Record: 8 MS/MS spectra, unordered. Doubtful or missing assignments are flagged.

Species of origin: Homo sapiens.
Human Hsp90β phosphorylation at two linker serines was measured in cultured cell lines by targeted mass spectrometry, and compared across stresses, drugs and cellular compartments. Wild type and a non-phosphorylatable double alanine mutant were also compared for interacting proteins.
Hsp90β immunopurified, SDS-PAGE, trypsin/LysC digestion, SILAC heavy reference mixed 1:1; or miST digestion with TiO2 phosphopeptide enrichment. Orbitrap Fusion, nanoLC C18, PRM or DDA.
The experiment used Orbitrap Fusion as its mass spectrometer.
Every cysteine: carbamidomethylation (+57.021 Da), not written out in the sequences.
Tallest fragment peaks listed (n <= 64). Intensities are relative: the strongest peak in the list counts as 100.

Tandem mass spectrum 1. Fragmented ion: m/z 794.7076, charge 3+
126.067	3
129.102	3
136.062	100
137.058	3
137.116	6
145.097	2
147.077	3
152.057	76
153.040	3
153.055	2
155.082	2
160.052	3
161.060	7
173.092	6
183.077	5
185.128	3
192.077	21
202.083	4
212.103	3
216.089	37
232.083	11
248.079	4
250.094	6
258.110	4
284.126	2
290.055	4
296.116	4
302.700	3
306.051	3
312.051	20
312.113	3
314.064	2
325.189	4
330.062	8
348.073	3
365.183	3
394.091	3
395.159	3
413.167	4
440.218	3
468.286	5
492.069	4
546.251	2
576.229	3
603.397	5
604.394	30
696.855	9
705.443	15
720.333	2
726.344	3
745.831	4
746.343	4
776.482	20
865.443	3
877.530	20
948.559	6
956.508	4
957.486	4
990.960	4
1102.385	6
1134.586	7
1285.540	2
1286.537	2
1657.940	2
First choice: no reliable match

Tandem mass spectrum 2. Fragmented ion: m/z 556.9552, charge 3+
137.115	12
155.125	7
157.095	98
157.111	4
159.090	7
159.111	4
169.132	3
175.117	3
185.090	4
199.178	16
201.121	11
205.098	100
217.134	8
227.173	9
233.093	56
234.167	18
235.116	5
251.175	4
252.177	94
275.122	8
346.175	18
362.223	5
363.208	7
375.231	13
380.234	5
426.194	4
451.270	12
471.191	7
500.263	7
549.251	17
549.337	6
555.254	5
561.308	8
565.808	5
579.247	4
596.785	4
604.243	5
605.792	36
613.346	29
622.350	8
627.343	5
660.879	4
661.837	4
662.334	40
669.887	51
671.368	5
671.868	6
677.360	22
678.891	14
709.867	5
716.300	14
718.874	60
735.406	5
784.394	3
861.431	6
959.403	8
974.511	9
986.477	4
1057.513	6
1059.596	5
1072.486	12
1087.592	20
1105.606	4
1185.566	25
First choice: TMLLLSR(+10.01)S(+79.97)PEAQPK(+8.01) (prob. 0.80) or TMLLLS(+79.97)R(+10.01)SPEAQPK(+8.01) (prob. 0.20)
The site of the modification is ambiguous.
Peak assignments, taking the likeliest candidate:
137.115 → y1-H2O
155.125 → y1
199.178 → internal LL-CO
201.121 → internal LS
205.098 → a2
227.173 → internal LL
233.093 → b2
234.167 → y2-H2O
252.177 → y2
346.175 → b3
362.223 → y3-H2O
363.208 → y3-NH3
380.234 → y3
426.194 → internal PEAQ
451.270 → y4
500.263 → y9-H3PO4 2+
549.251 → y9 2+
596.785 → y10-H2O 2+
605.792 → y10 2+
613.346 → y11-H3PO4 2+
662.334 → y11 2+
669.887 → y12-H3PO4 2+
677.360 → y6
709.867 → y12-H2O 2+
718.874 → y12 2+
735.406 → y13-H3PO4 2+
784.394 → y13 2+

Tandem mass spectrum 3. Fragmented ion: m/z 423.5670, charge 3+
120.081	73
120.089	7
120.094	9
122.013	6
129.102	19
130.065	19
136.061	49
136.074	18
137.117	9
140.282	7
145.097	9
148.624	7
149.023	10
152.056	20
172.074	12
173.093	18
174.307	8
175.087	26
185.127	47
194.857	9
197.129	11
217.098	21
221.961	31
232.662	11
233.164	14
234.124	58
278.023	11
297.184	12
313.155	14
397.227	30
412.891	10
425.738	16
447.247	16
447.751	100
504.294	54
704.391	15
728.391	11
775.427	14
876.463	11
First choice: NFITAEELR(+10.01)R(+10.01) (prob. 0.99)
Cleavages seen: 6 of 9
Peak assignments:
120.081 → immonium F
145.097 → internal TA-CO
173.093 → internal TA
185.127 → y1
232.662 → y3 2+
234.124 → a2
297.184 → y4 2+
397.227 → y6 2+
447.751 → y7 2+
504.294 → y8 2+
704.391 → y5-H2O
775.427 → y6-H2O
876.463 → y7-H2O

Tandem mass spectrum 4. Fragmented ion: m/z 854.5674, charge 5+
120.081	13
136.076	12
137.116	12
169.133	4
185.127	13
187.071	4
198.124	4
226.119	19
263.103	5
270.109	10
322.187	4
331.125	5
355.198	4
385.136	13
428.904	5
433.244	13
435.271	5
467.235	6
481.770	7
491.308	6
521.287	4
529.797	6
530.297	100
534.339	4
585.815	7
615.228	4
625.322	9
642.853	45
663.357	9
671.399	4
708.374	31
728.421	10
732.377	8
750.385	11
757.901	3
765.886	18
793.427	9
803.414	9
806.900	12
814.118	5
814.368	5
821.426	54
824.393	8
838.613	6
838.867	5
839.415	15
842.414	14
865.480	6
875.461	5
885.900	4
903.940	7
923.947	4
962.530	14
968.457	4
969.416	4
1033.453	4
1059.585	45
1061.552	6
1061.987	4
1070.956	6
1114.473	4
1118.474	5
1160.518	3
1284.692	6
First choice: GSGEK(+8.01)PVSAPGDDTES(+79.97)LHS(+79.97)QGEEEFDMPQPPHGHVLHR(+10.01) (prob. 0.60) or GSGEK(+8.01)PVSAPGDDT(+79.97)ESLHS(+79.97)QGEEEFDMPQPPHGHVLHR(+10.01) (prob. 0.20) or GSGEK(+8.01)PVSAPGDDT(+79.97)ES(+79.97)LHSQGEEEFDMPQPPHGHVLHR(+10.01) (prob. 0.15)
The site of the modification is ambiguous.
Peak assignments, taking the likeliest candidate:
120.081 → immonium F
185.127 → y1
187.071 → internal GE
198.124 → internal PQ-CO
226.119 → internal PQ
263.103 → internal FD
270.109 → internal PGD
322.187 → y2
331.125 → b4
355.198 → internal PVSA
385.136 → internal PGDD
428.904 → y11 3+
433.244 → y7 2+
435.271 → y3
467.235 → b5
481.770 → y8 2+
530.297 → y9 2+
534.339 → y4
585.815 → y10-NH3 2+
615.228 → internal PGDDTE
625.322 → internal PPHGHV
642.853 → y11 2+
663.357 → b7
671.399 → y5
708.374 → y12 2+
728.421 → y6
732.377 → b8-H2O
750.385 → b8
765.886 → y13 2+
793.427 → a9
803.414 → b9-H2O
821.426 → b9
839.415 → y14 2+
865.480 → y7
903.940 → y15 2+
962.530 → y8
968.457 → y16 2+
1059.585 → y9
1118.474 → b22-H3PO4 2+
1284.692 → y11

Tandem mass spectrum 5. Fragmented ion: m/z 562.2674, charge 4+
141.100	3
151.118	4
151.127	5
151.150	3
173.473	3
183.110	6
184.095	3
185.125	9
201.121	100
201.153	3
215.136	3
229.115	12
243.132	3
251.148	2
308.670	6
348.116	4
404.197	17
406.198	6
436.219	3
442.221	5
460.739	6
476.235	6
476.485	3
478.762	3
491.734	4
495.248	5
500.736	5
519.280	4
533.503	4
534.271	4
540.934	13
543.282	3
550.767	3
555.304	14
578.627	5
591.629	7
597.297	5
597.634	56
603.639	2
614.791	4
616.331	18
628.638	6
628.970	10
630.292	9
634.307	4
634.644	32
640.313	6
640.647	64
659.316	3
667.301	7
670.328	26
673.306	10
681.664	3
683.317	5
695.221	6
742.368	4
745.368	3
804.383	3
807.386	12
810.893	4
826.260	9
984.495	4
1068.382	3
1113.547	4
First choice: DLEGLHR(+10.01)AEQS(+79.97)LHDLQER(+10.01) (prob. 0.99)
Cleavages seen: 9 of 17
Peak assignments:
185.125 → y1
201.121 → a2
229.115 → b2
404.197 → y6 2+
442.221 → y3
460.739 → y7 2+
495.248 → y8-H3PO4 2+
533.503 → y17 4+
555.304 → y4
614.791 → b11-H3PO4 2+
630.292 → y15 3+
659.316 → y11-H3PO4 2+
670.328 → y5
673.306 → y16 3+
742.368 → y12-H3PO4 2+
807.386 → y6
810.893 → y13-H3PO4 2+

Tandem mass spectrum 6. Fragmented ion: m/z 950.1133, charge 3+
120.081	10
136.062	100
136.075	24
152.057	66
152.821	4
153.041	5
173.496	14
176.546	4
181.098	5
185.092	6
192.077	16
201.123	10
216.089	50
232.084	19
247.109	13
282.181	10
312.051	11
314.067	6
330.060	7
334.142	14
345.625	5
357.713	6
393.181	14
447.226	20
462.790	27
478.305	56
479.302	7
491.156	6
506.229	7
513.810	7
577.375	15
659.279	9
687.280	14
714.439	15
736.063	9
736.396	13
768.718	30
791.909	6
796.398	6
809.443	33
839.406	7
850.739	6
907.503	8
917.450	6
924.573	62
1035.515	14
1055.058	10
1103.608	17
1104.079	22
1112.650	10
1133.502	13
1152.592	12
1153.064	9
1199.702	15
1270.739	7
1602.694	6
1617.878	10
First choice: ISYT(+79.97)PPES(+79.97)PVPSYASSTPLHVPVPR(+10.01) (prob. 0.80) or IS(+79.97)YTPPES(+79.97)PVPSYASSTPLHVPVPR(+10.01) (prob. 0.20)
The site of the modification is ambiguous.
Peak assignments, taking the likeliest candidate:
136.075 → immonium Y
185.092 → internal PS
201.123 → b2
282.181 → y2
357.713 → y6 2+
447.226 → b4-H3PO4
462.790 → y8 2+
478.305 → y4
479.302 → y4 isotope
491.156 → internal PPES(+79.97)
506.229 → internal PSYAS
577.375 → y5
687.280 → internal PPES(+79.97)PV
714.439 → y6
809.443 → y15 2+
907.503 → y17 2+
917.450 → p-H3PO4 3+
924.573 → y8
1055.058 → y20-H3PO4 2+
1103.608 → y21-H3PO4 2+
1104.079 → y20 2+
1112.650 → y10
1133.502 → b10-H3PO4
1152.592 → y21 2+
1199.702 → y11
1270.739 → y12
1617.878 → y15

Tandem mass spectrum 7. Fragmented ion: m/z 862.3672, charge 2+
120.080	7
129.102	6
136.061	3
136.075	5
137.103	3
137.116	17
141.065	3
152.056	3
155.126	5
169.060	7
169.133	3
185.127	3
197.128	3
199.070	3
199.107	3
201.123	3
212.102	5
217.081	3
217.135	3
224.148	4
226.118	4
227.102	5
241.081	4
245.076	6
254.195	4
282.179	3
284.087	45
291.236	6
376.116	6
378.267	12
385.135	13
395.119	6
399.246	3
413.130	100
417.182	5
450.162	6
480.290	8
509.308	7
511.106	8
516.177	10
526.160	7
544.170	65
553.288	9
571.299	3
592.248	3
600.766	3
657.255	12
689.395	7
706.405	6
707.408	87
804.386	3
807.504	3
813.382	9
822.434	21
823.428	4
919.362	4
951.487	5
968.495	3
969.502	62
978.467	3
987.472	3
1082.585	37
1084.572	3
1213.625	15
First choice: (+42.01)-S(+79.97)GDEMIFDPTMSK(+8.01)K(+8.01) (prob. 0.99)
Cleavages seen: 9 of 13
Peak assignments:
120.080 → immonium F
137.116 → y1-H2O
155.126 → y1
169.060 → b2-H3PO4
199.107 → internal PT
217.081 → internal DE-CO
224.148 → internal SK(+8.01)
245.076 → internal DE
284.087 → b3-H3PO4
291.236 → y2
376.116 → internal DEM
378.267 → y3
413.130 → b4-H3PO4
417.182 → internal PTMS
509.308 → y4
511.106 → b4
544.170 → b5-H3PO4
553.288 → internal PTMSK(+8.01)
657.255 → b6-H3PO4
689.395 → y6-H2O
707.408 → y6
813.382 → p-H3PO4 2+
822.434 → y7
823.428 → y7 isotope
951.487 → y8-H2O
969.502 → y8
1082.585 → y9
1213.625 → y10

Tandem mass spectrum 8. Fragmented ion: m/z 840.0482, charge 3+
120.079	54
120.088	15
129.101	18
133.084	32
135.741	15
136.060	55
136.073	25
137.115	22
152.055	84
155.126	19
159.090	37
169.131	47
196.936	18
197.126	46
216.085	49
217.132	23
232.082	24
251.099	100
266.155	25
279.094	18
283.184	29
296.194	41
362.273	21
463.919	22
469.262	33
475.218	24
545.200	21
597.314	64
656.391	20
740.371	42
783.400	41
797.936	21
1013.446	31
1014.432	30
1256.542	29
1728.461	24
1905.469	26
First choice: no peptide assigned